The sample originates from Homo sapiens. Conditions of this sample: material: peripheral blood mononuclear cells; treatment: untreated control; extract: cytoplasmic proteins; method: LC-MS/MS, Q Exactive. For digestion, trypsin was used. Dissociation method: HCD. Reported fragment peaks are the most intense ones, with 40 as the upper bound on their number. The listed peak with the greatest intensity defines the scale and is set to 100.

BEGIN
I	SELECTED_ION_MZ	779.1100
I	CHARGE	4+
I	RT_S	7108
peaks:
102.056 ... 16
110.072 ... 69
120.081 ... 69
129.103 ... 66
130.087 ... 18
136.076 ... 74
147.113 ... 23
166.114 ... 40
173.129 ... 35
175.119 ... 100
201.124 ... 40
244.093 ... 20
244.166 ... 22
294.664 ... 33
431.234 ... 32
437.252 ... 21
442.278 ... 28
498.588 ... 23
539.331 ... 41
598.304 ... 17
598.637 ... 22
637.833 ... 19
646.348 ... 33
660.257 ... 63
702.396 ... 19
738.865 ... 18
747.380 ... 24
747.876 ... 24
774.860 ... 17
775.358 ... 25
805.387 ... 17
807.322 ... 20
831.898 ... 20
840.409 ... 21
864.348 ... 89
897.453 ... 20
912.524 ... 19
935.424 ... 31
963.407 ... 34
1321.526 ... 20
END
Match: GDRSEDFGVNEDLADSDARALYEAGERR
Reliability: 90%
Mods: none; Calculated mass: 3112.4082 Da; Mass error: +0.9 ppm; Source protein: Annexin A1 (ANXA1, P04083); Protein's organism: Homo sapiens; Precursor neutral mass: 3112.411 Da; Residues whose order the peaks leave open: G1-D6, N10-D12, A14-D15, S16-D17, A18-E23, A24-E26
Annotated peaks: Imm-E (102.056), Imm-F (120.081), Imm-Y (136.076), y2^2 (166.114), y1 (175.119), int. NE (244.093), y5^2 (294.664), y11^3 (431.234), y13^3 (498.588), y16^3 (598.304), y16^3 iso1 (598.637), y11-17^2 (637.833), y11^2 (646.348), b6 (660.257), y13-17^2 (738.865), y13^2 (747.380), y13^2 iso1 (747.876), parent-17^4 (774.860), b7 (807.322), y15-17^2 (831.898), y15^2 (840.409), b8 (864.348), a9 (935.424), b9 (963.407), b12 (1321.526)